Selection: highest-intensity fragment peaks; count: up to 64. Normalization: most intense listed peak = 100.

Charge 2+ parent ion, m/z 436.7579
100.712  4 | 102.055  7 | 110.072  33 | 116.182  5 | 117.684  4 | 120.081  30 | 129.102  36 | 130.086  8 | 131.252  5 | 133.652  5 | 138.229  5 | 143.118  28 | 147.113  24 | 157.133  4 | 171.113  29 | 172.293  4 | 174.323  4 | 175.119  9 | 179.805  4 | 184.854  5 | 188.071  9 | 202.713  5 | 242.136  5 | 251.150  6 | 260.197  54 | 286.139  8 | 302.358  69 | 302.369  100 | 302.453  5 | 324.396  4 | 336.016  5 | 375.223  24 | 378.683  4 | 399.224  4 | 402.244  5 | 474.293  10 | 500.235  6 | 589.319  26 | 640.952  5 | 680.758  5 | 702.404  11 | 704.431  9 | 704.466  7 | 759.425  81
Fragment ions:
147.113 → y1
260.197 → y2
375.223 → y3
474.293 → y4
589.319 → y5
702.404 → y6
759.425 → y7
171.113 → b2
399.224 → b4
129.102 → y1-H2O
130.086 → y1-NH3
143.118 → a2
286.139 → GLD internal
Best hit: LGLDVDLK [99%]
Elemental formula: C39H69N9O13
Matched intensity: 48%
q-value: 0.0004
Order taken from the database: none

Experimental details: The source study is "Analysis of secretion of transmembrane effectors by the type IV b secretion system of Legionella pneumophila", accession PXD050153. The sample analysed here came from Legionella pneumophila. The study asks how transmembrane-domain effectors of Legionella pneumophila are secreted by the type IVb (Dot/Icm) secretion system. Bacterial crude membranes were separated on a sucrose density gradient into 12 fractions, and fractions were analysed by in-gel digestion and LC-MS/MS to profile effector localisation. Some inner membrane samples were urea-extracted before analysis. Proteolytic enzyme: trypsin. The instrument in this experiment was Q Exactive; ions were fragmented by HCD.